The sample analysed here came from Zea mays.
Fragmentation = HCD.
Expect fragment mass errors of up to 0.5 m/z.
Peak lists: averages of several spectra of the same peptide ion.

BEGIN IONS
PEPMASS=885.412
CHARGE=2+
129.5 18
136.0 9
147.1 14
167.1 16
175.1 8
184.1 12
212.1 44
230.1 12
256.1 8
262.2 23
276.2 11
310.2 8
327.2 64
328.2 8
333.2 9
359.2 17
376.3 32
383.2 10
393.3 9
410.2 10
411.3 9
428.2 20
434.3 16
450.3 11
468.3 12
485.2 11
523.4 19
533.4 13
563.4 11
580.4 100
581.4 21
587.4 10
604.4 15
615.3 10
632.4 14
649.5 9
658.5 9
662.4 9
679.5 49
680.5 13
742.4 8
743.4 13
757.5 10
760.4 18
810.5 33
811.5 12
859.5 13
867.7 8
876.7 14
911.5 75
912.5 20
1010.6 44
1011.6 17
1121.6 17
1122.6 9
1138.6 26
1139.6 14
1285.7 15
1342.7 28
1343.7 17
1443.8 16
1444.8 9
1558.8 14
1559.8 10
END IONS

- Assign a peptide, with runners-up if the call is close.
  1. PNDTGFQVTMVGFNDK - 0.99

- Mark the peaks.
  y1	147.1
y2	262.2
y3	376.3
y4	523.4
y5	580.4
y6	679.5
y7	810.5
y8	911.5
y9	1010.6
y10	1138.6
y11	1285.7
y12	1342.7
y13	1443.8
y14	1558.8
b2	212.1
b3	327.2
b4	428.2
b5	485.2
b6	632.4
b7	760.4
b8	859.5
y3-NH3	359.2
y5-NH3	563.4
y6-NH3	662.4
y10-NH3	1121.6
b3-NH3	310.2
b4-H2O	410.2
b5-NH3	468.3
b6-NH3	615.3
b7-H2O	742.4
b7-NH3	743.4
a2	184.1
a6	604.4
p-H2O(2+)	876.7
y5+i	581.4
y6+i	680.5
y7+i	811.5
y8+i	912.5
y9+i	1011.6
y10-NH3+i	1122.6
y10+i	1139.6
y12+i	1343.7
y13+i	1444.8
y14+i	1559.8